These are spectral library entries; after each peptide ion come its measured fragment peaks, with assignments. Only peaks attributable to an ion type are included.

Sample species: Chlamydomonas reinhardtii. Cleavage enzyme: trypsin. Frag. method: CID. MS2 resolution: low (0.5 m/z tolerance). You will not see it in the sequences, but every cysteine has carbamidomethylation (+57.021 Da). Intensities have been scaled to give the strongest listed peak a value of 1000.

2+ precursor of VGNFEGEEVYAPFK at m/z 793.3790
mz 391.4 abund 543 [y3]; mz 462.5 abund 477 [y4]; mz 530.5 abund 113 [b5-NH3]; mz 547.5 abund 119 [b5]; mz 625.6 abund 440 [y5]; mz 715.5 abund 135 [y12^2 or b7-H2O];
mz 724.6 abund 217 [y6]; mz 845.4 abund 111 [b8-NH3]; mz 853.6 abund 308 [y7]; mz 854.6 abund 108 [y7 M+1]; mz 944.5 abund 166 [b9-NH3]; mz 961.5 abund 141 [b9];
mz 982.6 abund 160 [y8]; mz 1039.6 abund 1000 [y9]; mz 1040.6 abund 414 [y9 M+1]; mz 1107.5 abund 139 [b10-NH3]; mz 1124.5 abund 276 [b10]; mz 1125.5 abund 151 [b10 M+1];
mz 1168.6 abund 530 [y10]; mz 1169.6 abund 262 [y10 M+1]; mz 1178.6 abund 183 [b11-NH3]; mz 1195.6 abund 426 [b11]; mz 1196.6 abund 239 [b11 M+1]; mz 1315.6 abund 186 [y11];
mz 1316.6 abund 119 [y11 M+1]
Probability: 0.99

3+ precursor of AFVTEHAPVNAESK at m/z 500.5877
mz 191.2 abund 110 [a2]; mz 219.1 abund 155 [b2]; mz 394.9 abund 125 [y11^3]; mz 427.3 abund 98 [b8^2]; mz 591.7 abund 292 [y11^2]; mz 629.4 abund 115 [y6-H2O];
mz 632.5 abund 115 [y12-H2O^2]; mz 641.3 abund 1000 [y12^2]; mz 715.0 abund 63 [y13^2]
Probability: 0.99